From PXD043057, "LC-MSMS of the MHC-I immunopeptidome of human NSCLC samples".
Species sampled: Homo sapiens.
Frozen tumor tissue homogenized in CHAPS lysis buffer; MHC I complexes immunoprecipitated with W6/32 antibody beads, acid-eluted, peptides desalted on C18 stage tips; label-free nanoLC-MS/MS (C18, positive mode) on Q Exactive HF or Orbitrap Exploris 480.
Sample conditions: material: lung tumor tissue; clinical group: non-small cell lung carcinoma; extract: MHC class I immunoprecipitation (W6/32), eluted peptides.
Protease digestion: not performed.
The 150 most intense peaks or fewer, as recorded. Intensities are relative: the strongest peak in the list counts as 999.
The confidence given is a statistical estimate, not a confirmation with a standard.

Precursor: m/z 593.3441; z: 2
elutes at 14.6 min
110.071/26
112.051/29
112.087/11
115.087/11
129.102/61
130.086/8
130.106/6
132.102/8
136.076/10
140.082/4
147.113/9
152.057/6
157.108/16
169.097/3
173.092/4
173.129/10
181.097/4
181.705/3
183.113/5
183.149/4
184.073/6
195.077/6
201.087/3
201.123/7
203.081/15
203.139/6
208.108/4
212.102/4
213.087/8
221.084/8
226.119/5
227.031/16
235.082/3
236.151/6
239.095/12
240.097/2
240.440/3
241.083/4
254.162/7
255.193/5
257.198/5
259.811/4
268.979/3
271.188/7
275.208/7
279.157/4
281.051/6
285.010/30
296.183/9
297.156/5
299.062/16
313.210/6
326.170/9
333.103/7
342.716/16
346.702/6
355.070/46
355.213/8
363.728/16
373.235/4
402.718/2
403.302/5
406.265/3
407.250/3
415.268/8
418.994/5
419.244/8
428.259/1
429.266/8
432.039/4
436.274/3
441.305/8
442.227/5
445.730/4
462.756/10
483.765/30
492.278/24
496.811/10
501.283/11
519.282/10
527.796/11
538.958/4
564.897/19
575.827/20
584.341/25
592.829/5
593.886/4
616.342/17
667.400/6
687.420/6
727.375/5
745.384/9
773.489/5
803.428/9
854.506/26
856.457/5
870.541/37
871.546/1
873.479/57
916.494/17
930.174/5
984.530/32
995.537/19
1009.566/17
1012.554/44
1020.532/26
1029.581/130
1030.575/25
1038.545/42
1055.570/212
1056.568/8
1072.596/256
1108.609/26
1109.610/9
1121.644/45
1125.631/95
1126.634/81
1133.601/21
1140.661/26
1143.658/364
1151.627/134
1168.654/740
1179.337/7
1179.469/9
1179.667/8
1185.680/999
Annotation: [(132.102, "y1 +L"), (203.139, "y2 +A"), (616.342, "y5 +RQE"), (745.384, "y6 +E"), (873.479, "y7 +K"), (1029.581, "y8 +R"), (313.210, "b2 +RR"), (441.305, "b3 +K"), (363.728, "b5²⁺ +ER"), (854.506, "b6 +Q"), (492.278, "b7²⁺ +E"), (527.796, "b8²⁺ +A"), (442.227, "y4-H2O"), (727.375, "y6-H2O"), (856.457, "y7-NH3"), (1012.554, "y8-NH3"), (296.183, "b2-NH3"), (355.213, "b5-NH3²⁺"), (419.244, "b6-NH3²⁺"), (483.765, "b7-NH3²⁺"), (519.282, "b8-NH3²⁺"), (584.341, "precursor-H2O²⁺"), (1185.680, "precursor"), (112.087, "imm R-NH3")]
Putative peptide: RRKERQEAL (probable, 90%)
Molecular formula: C48H88N20O15 | Source protein: Chromatin assembly factor 1 subunit A (CHAF1A, Q13111) | Protein positions: 407-415 | Observed mass: 1184.674 Da | Order not shown by the fragments: none